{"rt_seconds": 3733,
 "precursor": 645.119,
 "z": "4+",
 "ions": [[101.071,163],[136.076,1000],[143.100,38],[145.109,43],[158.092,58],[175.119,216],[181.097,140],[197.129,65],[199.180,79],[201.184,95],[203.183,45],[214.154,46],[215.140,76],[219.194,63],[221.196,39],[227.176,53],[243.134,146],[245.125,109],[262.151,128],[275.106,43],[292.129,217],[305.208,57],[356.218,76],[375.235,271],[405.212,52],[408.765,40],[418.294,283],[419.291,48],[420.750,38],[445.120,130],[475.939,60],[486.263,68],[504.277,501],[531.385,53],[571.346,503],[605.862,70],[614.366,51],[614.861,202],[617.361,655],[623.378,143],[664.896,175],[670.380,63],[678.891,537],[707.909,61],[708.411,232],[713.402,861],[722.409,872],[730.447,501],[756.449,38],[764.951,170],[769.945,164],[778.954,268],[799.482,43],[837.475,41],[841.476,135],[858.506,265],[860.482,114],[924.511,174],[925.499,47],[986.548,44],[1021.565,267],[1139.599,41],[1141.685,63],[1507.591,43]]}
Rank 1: [iTRAQ8plex]-LLERPLDSQSIYQLIEISR (high, 99%)
Calculated mass: 2576.4481 Da; Explained intensity: 75%; Bonds covered: 15 of 18; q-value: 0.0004; Source protein: Secretogranin-2 (Scg2, P10362); Position in protein: 340-358; Order taken from the database: E3-R4, P5-D7
Assigned peaks: y1 175.119; y2 262.151; y3 375.235; y4 504.277; y5 617.361; y6 730.447; y7 858.506; y8 1021.565; b1 418.294; b2 531.385; b4(2+) 408.765; b7 1141.685; b7(2+) 571.346; b8(2+) 614.861; b9(2+) 678.891; b10(2+) 722.409; b11(2+) 778.954; b12(2+) 860.482; b13(2+) 924.511; y1-17 158.092; y2-17 245.125; y4-18 486.263; y7-17 841.476; y7-18(2+) 420.750; b8-18(2+) 605.862; b9-17(2+) 670.380; b11-18(2+) 769.945; int LI-28 199.180; int LE-28 215.140; int LI 227.176; int LE 243.134; int YQ 292.129; int LIE 356.218; int IYQ 405.212; imm Q 101.071; imm Y 136.076; whole tag 305.208; b1+i 419.291

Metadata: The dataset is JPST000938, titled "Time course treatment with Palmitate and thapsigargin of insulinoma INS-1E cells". Sample species: Rattus rattus. Conditions of this sample: material: INS-1E insulinoma cells; strain: INS-1E. The proteins underwent trypsin digestion. Mass spectrometer: LTQ Orbitrap Velos. Fragmentation method: HCD.